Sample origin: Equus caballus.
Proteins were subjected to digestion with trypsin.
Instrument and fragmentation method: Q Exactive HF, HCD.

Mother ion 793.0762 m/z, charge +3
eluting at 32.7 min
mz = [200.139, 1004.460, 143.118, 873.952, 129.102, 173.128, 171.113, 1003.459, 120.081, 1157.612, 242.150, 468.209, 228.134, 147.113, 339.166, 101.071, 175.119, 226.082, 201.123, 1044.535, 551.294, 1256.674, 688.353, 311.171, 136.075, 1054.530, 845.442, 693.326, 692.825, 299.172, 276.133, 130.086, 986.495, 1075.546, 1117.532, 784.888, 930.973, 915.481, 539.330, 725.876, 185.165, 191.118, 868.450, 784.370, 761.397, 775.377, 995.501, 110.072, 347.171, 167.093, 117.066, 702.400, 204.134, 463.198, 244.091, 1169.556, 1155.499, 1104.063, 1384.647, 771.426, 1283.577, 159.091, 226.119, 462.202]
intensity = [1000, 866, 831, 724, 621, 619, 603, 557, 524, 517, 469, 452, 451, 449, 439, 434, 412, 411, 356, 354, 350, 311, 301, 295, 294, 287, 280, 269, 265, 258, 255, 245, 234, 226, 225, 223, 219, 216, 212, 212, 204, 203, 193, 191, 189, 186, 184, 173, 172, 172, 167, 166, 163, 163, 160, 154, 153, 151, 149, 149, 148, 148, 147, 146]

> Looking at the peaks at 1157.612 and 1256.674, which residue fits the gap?
With a residue mass of 99.068, valine (V) matches the gap of 99.062.

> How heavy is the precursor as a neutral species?
Evaluating 3 × (m/z − 1.00728) gives 2376.207 Da.

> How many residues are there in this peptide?
It has 21 residues.

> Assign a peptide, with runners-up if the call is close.
AVAFQNPQAH(+57.02)VIENLHAAAYR
Confidence in the match: fairly confident

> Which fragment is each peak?
imm. Q 101.071, imm. H 110.072, imm. F 120.081, imm. Y 136.075, a2+ 143.118, b2+ 171.113, y1+ 175.119, b3+ 242.150, internal-AFQ 347.171, y5+ 551.294, y6+ 688.353, y12++ 725.876, y13++ 761.397, b15++ 845.442, y15++ 873.952, y8+ 915.481, y16++ 930.973, y17-NH3++ 986.495, y9+ 1044.535, y19++ 1104.063, y10+ 1157.612, y11+ 1256.674

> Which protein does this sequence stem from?
Ubiquinol-cytochrome c reductase core protein 2 (UQCRC2, A0A3Q2HD59), residues 163 to 183; it is shared, with other genes numbering 1.

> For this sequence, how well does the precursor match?
The deviation from the calculated m/z of 793.0768 is -0.8 ppm.

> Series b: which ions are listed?
b2, b3 and b15.

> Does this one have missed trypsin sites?
No missed sites.